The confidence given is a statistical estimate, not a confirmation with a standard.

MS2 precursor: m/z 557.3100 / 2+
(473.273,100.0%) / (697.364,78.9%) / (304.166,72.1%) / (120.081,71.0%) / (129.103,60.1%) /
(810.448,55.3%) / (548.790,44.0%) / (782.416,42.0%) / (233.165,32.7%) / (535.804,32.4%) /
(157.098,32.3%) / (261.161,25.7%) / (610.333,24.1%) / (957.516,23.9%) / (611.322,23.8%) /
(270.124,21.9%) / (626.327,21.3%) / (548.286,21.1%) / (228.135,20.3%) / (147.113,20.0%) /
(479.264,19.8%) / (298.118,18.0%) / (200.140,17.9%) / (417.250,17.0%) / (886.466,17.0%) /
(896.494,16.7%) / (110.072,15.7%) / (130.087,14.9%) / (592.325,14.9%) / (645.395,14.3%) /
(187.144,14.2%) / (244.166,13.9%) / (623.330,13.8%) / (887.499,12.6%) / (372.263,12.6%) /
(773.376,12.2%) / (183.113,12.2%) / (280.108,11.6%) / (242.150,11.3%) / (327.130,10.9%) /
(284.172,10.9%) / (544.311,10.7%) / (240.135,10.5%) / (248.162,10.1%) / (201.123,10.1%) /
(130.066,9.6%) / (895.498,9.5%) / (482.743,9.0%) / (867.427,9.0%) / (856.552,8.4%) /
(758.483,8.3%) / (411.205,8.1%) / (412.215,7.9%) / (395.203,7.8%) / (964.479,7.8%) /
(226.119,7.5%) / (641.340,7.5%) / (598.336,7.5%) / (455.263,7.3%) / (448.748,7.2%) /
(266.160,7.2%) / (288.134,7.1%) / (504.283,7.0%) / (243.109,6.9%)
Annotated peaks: 110.07 [imm H], 120.08 [imm F], 129.10 [a1], 130.09 [y1-NH3], 147.11 [y1], 157.10 [b1], 183.11 [internal LS-H2O], 201.12 [internal LS], 226.12 [internal PQ], 228.14 [y4-H2O²⁺], 233.17 [internal FL-CO], 248.16 [y2], 261.16 [internal FL], 304.17 [b2], 417.25 [b3], 455.26 [y4-H2O], 473.27 [y4], 479.26 [y8²⁺], 504.28 [b4], 548.79 [precursor-NH3²⁺], 592.33 [y5-H2O], 610.33 [y5], 623.33 [b5-H2O], 641.34 [b5], 697.36 [y6], 810.45 [y7], 957.52 [y8]
Likeliest peptide: [Carbamyl]-LFLSHPQTK
Confidence: fairly high, 90%
Next best: -
Mods: carbamylation on the N-terminus | Molecular formula: C51H80N14O14 | Monoisotopic mass: 1112.5978 Da | Share of listed intensity explained: 62% | Cleavages seen: 7 of 8 | From protein: Hemoglobin subunit zeta (HBZ, P02008) | Taxon: Homo sapiens | Precursor neutral mass: 1112.605 Da

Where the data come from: Sample species: Homo sapiens. Proteins were subjected to digestion with trypsin. Precursor fragmentation: HCD.